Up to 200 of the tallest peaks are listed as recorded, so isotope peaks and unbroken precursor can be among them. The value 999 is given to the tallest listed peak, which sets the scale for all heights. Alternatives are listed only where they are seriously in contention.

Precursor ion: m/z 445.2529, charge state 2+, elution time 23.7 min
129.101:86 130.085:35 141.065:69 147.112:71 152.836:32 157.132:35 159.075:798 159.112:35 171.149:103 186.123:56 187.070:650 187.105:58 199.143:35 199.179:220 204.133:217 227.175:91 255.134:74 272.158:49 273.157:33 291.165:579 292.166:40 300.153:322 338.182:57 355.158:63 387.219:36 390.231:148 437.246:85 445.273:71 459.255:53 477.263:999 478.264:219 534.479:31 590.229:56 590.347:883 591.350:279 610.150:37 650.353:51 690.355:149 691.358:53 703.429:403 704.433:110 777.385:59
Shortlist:
1) DALISVSGK - 0.99
Modified residues: none
Formula: C38H68N10O14
Monoisotopic mass: 888.4916 Da
Precursor mass error: -0.4 ppm
Share of listed intensity explained: 85%
Measured neutral mass: 888.491 Da
Fragment ions: 147.112 y1 | 204.133 y2 | 291.165 y3 | 390.231 y4 | 477.263 y5 | 590.347 y6 | 703.429 y7 | 187.070 b2 | 300.153 b3 | 129.101 y1-H2O | 130.085 y1-NH3 | 186.123 y2-H2O | 187.105 y2-NH3 | 273.157 y3-H2O | 459.255 y5-H2O | 159.075 a2 | 272.158 a3 | 199.179 internal LI-CO | 227.175 internal LI | 387.219 internal ISVS | 292.166 y3 iso1 | 478.264 y5 iso1 | 591.350 y6 iso1 | 704.433 y7 iso1

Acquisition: The proteins had been digested by trypsin. Spectra from Orbitrap Exploris 480, fragmentation method HCD.